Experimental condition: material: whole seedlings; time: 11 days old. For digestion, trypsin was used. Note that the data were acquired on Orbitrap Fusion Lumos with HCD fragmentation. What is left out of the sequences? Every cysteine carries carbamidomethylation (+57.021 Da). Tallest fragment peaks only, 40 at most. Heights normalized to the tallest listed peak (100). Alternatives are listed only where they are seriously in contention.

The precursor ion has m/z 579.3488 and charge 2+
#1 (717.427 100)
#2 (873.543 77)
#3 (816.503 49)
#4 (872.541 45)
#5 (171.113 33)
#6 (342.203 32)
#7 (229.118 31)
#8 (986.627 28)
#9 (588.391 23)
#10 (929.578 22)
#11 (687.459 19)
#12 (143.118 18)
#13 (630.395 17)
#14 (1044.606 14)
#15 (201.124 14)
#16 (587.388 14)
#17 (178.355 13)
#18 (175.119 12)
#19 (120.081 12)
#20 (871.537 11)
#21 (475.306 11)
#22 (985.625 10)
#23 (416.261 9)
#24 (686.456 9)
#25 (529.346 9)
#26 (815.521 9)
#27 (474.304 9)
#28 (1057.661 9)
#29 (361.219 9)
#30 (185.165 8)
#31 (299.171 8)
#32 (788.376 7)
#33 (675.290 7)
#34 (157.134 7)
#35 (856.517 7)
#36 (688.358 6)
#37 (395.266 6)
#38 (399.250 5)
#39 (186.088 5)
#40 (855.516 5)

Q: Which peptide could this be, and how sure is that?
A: IDLVSTIIQR
Posterior probability: 99%

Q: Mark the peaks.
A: 175.12 y1 | 416.26 y3 | 529.35 y4 | 630.40 y5 | 717.43 y6 | 816.50 y7 | 929.58 y8 | 1044.61 y9 | 229.12 b2 | 342.20 b3 | 855.52 b8 | 201.12 a2

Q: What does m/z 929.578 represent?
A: m/z 929.578 = y8; the last 8 residues (LVSTIIQR), charge 1+.

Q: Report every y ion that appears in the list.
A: y1, y3, y4, y5, y6, y7, y8 and y9.

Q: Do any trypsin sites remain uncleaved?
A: Missed sites: 0.

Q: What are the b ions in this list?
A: b2, b3 and b8.